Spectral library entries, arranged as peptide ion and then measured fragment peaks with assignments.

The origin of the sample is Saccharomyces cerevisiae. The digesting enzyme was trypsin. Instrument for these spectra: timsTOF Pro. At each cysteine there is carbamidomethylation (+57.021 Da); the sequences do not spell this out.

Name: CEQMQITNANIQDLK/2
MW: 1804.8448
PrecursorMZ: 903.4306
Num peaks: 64
262.09 13 a2
285.20 4
290.08 9 b2
323.19 3
357.18 4 internal IQD
371.14 4
393.17 4
418.14 12 b3
420.14 4
439.23 5
488.31 4
492.21 3
499.24 4
503.28 28 y4
529.30 5
531.22 3
542.26 5
547.20 4
549.18 22 b4
553.29 4
563.25 4
566.21 11
586.27 4
617.37 4
643.32 3
643.82 8
649.24 3
653.30 4
668.31 4
672.79 4
677.24 29 b5
689.82 3
697.37 4
703.88 4
711.31 4
730.41 5 y6
734.35 4
744.38 4
748.26 4
756.27 3
780.30 5
790.32 12 b6
793.32 3
800.29 4
801.46 8 y7
809.92 3
818.41 6
860.91 4
875.35 3
894.42 29 precursor-H2O(2+)
895.35 3
900.71 3
905.96 22
906.41 5
908.37 4
915.48 6 y8
1010.41 5
1016.49 5
1016.54 28 y9
1516.78 14 y13
1761.86 18
1772.81 11
1787.83 41
1807.87 100
Probability correct: 99%

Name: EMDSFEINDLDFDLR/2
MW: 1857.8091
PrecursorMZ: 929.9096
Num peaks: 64
264.10 4
288.20 11 y2
325.18 4
344.09 3
358.11 6 b3-H2O
376.12 11 b3
403.21 5
403.23 24 y3
427.13 7
428.22 4
436.23 5
445.14 16 b4-H2O
461.16 4
463.15 6 b4
475.18 4
479.17 8 internal DSFE
547.20 7
550.30 28 y4
559.25 9
564.19 3
564.28 5
564.30 6
574.20 26
582.23 7
589.30 5
592.21 10 b5-H2O
610.22 16 b5
615.34 8
665.32 33 y5
681.29 4
684.26 3
684.87 4
698.85 4 y11(2+)
711.32 12
712.24 4
721.25 26 b6-H2O
721.29 6
730.36 6
739.26 30 b6
739.32 4
741.26 18
742.35 5 y12(2+)
746.90 5
778.40 16 y6
814.38 4
829.92 4
835.34 4
836.33 4
852.34 22 b7
865.90 5
893.41 5
893.44 11 y7
922.90 6
931.96 12
1007.47 56 y8
1008.44 4
1008.74 4
1120.56 6 y9
1121.56 11
1249.61 10 y10
1251.62 4
1840.80 33
1858.81 100 precursor
1858.90 36
Probability correct: 99%

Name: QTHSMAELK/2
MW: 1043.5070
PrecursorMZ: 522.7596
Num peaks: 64
239.11 2 internal TH
242.18 2
259.17 3
260.20 24 y2
262.13 4
304.14 3
322.15 5
324.13 3
349.16 4 b3-H2O
356.14 2 internal HSM
367.17 5 b3
371.23 4 y3-H2O
375.14 2
375.65 3
390.19 2
393.16 2 b7(2+)
399.21 5
409.19 9
418.18 3
419.16 7 internal SMAE
427.17 6 internal HSMA
434.21 3
436.19 4 b4-H2O
436.72 2
437.18 7 b4-NH3
454.20 3 b4
457.18 2 internal THSM
458.73 7 y8(2+)
474.21 3
483.24 2
495.74 2
505.24 7
505.74 9
510.20 2
513.75 40 precursor-H2O(2+)
540.22 4
549.23 3
550.20 4
550.22 2
556.22 16
567.22 12
577.27 2
585.24 5 b5
591.31 11 y5
604.24 2
638.27 6 b6-H2O
639.25 26 b6-NH3
641.31 2
656.28 4 b6
669.30 4
678.35 22 y6
732.27 2
741.30 4
750.28 4
767.30 33
770.35 2
785.32 12 b7
797.40 2 y7-H2O
815.40 32 y7
882.41 4
898.44 5 y8-H2O
915.44 4
1026.49 100
1044.51 23 precursor
Probability correct: 99%

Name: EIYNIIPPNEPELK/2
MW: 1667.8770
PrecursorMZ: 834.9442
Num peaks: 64
278.11 10 internal YN
303.08 3
338.21 2
358.18 3
388.19 3 b3-H2O
391.20 9 internal IYN
406.20 3 b3
420.19 2
442.27 2
457.21 2
462.75 2
475.22 3
475.24 3
492.24 2
502.23 10 b4-H2O
503.21 5 b4-NH3
504.28 8 internal IYNI
515.25 3
520.24 24 b4
521.08 3
521.25 3
531.21 2
570.29 2
571.26 2
583.35 5
587.31 4
588.30 3
603.35 3
605.33 17 a5
615.31 10 b5-H2O
615.33 4 y5
616.30 15 b5-NH3
633.32 78 b5
651.28 2
655.32 3
683.37 2
701.38 3
703.36 4
704.02 3
705.87 5
706.82 2
712.36 2 y6-NH3
713.87 4 y12(2+)
718.41 6 a6
728.41 3
729.38 14 y6
730.40 4
743.29 2
746.41 46 b6
747.26 2
749.41 4
757.36 3
775.42 2
778.38 3
826.42 13 y7
831.44 4
837.37 3
923.45 5
923.48 100 y8
1036.57 23 y9
1149.65 4 y10
1667.81 15
1668.86 17
1671.77 13
Probability correct: 99%